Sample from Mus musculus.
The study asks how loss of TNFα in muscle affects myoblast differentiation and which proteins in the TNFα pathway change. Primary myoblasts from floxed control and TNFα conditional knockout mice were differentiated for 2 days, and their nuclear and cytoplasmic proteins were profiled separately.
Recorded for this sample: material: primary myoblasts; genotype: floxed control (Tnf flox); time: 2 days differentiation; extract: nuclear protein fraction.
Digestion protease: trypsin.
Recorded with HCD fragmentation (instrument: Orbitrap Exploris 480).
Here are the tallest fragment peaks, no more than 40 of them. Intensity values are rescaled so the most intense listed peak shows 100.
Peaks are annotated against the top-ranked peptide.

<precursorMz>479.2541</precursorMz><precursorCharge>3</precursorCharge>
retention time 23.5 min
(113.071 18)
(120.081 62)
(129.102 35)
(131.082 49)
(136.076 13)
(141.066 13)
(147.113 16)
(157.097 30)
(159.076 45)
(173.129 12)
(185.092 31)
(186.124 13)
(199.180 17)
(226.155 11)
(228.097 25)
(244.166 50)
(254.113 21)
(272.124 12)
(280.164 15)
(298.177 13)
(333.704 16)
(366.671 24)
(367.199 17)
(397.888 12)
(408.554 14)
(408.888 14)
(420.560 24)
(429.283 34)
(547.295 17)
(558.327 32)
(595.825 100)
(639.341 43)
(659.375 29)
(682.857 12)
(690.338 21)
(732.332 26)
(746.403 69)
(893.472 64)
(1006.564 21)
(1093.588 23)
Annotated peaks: 147.113 [y1 +K], 244.166 [y2 +P], 429.283 [y4 +GK], 558.327 [y5 +E], 659.375 [y6 +T], 746.403 [y7 +S], 893.472 [y8 +F], 1006.564 [y9 +L], 1093.588 [y10 +S], 547.295 [y10++], 595.825 [y11++ +P], 639.341 [y12++ +S], 682.857 [y13++ +S], 159.076 [b2 +AS], 690.338 [b7], 129.102 [y1-H2O], 226.155 [y2-H2O], 141.066 [b2-H2O], 228.097 [b3-H2O], 131.082 [a2], 157.097 [internal SP-CO], 185.092 [internal SP], 186.124 [internal GK], 254.113 [internal SSP-H2O], 272.124 [internal SSP], 280.164 [internal PSL-H2O], 298.177 [internal PSL], 120.081 [imm. F]
Possible peptides: {"ASSPSLFSTEGKPK": "99%"}
Mods: none
Molecular formula: C63H102N16O22
Error: +3.5 ppm
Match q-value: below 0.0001
Source protein: SH3 domain-containing kinase-binding protein 1 (Sh3kbp1, Q8R550)
Measured neutral mass: 1434.740 Da
Residues the ladder does not order: G11-K12